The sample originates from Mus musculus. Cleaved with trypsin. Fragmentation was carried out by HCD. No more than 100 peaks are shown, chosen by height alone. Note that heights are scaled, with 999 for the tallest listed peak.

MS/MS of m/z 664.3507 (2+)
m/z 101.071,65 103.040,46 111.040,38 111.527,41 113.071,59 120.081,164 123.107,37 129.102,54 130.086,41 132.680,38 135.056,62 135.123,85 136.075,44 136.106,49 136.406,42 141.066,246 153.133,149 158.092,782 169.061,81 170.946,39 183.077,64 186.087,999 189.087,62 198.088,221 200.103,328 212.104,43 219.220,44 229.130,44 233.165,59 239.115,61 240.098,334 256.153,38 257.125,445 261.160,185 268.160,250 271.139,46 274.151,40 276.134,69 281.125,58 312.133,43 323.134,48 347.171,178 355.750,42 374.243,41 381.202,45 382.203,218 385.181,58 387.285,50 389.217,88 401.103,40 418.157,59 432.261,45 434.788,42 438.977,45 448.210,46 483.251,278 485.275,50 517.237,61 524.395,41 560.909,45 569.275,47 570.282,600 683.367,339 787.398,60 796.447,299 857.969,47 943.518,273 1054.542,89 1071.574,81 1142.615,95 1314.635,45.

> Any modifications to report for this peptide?
Yes. To report: a heavy SILAC label on K12.

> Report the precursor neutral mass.
Neutral mass = 2 × (m/z − 1.00728) = 1326.687 Da.

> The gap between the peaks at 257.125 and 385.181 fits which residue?
Difference 128.056, in line with glutamine (Q) (residue mass 128.059).

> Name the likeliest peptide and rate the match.
NAAQFLLSTNDK[Label:13C(6)], 0.99

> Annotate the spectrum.
153.13  y1
268.16  y2
382.20  y3
483.25  y4
570.28  y5
683.37  y6
796.45  y7
943.52  y8
1071.57  y9
1142.62  y10
186.09  b2
257.13  b3
385.18  b4
135.12  y1-H2O
136.11  y1-NH3
1054.54  y9-NH3
169.06  b2-NH3
239.12  b3-H2O
240.10  b3-NH3
158.09  a2
229.13  a3
189.09  ST internal
200.10  AQ internal
233.17  FL-CO internal
261.16  FL internal
271.14  AAQ internal
276.13  QF internal
347.17  AQF internal
374.24  FLL internal
389.22  QFL internal
418.16  STND internal
101.07  imm Q
120.08  imm F

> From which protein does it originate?
Serine/threonine-protein phosphatase 2A 55 kDa regulatory subunit B alpha isoform (Ppp2r2a, Q6P1F6), residues 106 to 117.

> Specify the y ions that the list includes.
y1, y2, y3, y4, y5, y6, y7, y8, y9 and y10.

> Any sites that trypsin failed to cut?
No.